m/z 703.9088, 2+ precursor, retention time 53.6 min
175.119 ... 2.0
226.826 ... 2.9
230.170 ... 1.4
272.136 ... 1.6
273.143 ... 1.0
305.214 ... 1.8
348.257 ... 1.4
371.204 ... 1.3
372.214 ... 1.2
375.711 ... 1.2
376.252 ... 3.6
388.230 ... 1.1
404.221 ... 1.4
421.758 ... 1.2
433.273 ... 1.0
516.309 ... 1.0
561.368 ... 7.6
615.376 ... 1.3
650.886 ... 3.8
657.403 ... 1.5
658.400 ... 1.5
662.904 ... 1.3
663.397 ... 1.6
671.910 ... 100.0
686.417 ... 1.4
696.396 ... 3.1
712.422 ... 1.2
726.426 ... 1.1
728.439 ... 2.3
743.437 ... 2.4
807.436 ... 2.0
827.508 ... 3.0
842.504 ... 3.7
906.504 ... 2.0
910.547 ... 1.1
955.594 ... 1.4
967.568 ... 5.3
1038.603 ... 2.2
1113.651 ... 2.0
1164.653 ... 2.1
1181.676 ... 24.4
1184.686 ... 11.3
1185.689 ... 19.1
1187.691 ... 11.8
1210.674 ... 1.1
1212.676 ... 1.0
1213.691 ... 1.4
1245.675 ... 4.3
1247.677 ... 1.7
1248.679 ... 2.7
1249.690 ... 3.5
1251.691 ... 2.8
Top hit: [TMTpro]-AGM[Oxidation]VAGVIVNR (0.90)
Modifications: a TMTpro tag on the N-terminus and oxidation on M3
Molecular formula: C54[13C]7H108N16[15N]2O17S
Theoretical neutral mass: 1405.8036 Da
Explained intensity: 54%
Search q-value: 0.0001
Order not shown by the fragments: V9-N10
Peak identities:
175.119 ... 2.0 <y1>
226.826 ... 2.9 <none>
230.170 ... 1.4 <none>
272.136 ... 1.6 <y2-17>
273.143 ... 1.0 <none>
305.214 ... 1.8 <intact tag>
348.257 ... 1.4 <a1>
371.204 ... 1.3 <y3-17>
372.214 ... 1.2 <none>
375.711 ... 1.2 <none>
376.252 ... 3.6 <b1>
388.230 ... 1.1 <y3>
404.221 ... 1.4 <none>
421.758 ... 1.2 <none>
433.273 ... 1.0 <b2>
516.309 ... 1.0 <b3-64>
561.368 ... 7.6 <none>
615.376 ... 1.3 <b4-64>
650.886 ... 3.8 <none>
657.403 ... 1.5 <y6>
658.400 ... 1.5 <none>
662.904 ... 1.3 <none>
663.397 ... 1.6 <none>
671.910 ... 100.0 <parent-64(2+)>
686.417 ... 1.4 <b5-64>
696.396 ... 3.1 <none>
712.422 ... 1.2 <none>
726.426 ... 1.1 <none>
728.439 ... 2.3 <y7>
743.437 ... 2.4 <b6-64>
807.436 ... 2.0 <b6>
827.508 ... 3.0 <y8>
842.504 ... 3.7 <b7-64>
906.504 ... 2.0 <b7>
910.547 ... 1.1 <y9-64>
955.594 ... 1.4 <b8-64>
967.568 ... 5.3 <y10-64>
1038.603 ... 2.2 <none>
1113.651 ... 2.0 <none>
1164.653 ... 2.1 <none>
1181.676 ... 24.4 <none>
1184.686 ... 11.3 <none>
1185.689 ... 19.1 <none>
1187.691 ... 11.8 <none>
1210.674 ... 1.1 <none>
1212.676 ... 1.0 <none>
1213.691 ... 1.4 <none>
1245.675 ... 4.3 <none>
1247.677 ... 1.7 <none>
1248.679 ... 2.7 <none>
1249.690 ... 3.5 <none>
1251.691 ... 2.8 <none>

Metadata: For digestion, trypsin was used. The mass spectrometer used for acquisition was Orbitrap Fusion Lumos.